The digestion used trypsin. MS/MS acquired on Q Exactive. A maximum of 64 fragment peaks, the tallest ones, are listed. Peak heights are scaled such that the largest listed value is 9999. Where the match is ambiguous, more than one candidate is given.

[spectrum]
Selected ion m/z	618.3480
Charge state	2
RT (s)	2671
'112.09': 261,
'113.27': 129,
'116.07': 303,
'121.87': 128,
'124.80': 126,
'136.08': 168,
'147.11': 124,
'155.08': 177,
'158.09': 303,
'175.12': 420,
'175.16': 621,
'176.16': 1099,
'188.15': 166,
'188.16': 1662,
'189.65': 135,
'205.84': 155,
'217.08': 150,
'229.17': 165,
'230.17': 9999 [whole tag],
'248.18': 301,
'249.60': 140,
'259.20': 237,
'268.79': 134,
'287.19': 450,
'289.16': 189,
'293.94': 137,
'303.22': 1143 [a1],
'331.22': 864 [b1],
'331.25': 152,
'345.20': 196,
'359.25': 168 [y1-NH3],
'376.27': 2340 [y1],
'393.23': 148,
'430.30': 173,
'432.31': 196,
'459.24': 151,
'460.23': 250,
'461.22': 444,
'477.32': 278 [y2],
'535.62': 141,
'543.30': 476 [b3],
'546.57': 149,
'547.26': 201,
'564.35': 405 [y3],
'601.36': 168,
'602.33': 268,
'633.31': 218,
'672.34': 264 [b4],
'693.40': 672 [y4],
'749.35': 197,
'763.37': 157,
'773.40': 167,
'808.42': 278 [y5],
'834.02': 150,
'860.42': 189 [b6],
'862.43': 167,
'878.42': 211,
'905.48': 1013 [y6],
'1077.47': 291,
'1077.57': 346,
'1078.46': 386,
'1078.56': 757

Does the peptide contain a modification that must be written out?
Yes. Present: a TMT 6/10/11-plex tag on the N-terminus and a TMT 6/10/11-plex tag on K7.

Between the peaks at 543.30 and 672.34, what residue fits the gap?
The residue mass of glutamate (E) is 129.04, which matches the gap of 129.04.

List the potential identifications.
(tmt)-TPDESTK(tmt) (0.99)

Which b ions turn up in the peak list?
b1, b3, b4 and b6.